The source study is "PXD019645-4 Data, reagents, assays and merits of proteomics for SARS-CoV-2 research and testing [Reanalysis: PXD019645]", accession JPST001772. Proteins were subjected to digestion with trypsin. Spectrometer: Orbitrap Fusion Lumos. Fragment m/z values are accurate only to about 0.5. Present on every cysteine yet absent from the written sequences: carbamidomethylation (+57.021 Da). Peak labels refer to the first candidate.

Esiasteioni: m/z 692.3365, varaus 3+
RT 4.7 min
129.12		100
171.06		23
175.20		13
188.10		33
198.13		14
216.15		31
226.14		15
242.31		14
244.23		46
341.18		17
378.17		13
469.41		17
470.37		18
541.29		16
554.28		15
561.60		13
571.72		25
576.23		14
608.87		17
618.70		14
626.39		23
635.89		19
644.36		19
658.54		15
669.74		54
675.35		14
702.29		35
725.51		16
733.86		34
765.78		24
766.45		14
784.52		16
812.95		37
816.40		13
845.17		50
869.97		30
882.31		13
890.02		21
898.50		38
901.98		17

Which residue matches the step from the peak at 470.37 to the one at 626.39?
The spacing of 156.02 matches arginine (R), whose residue mass is 156.10.

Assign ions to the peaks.
845.17: y16^2+
702.29: y13^2+
188.10: a2
216.15: b2
765.78: y14^2+
626.39: y5
470.37: y4
901.98: y17^2+
469.41: y8^2+
541.29: y10^2+
725.51: b15^2+
658.54: y12^2+
618.70: b13^2+
198.13: b2-H2O
175.20: y1
816.40: y15^2+

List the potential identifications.
NTGNGTQSSM[Oxidation]GSPLTRPTPR (firm)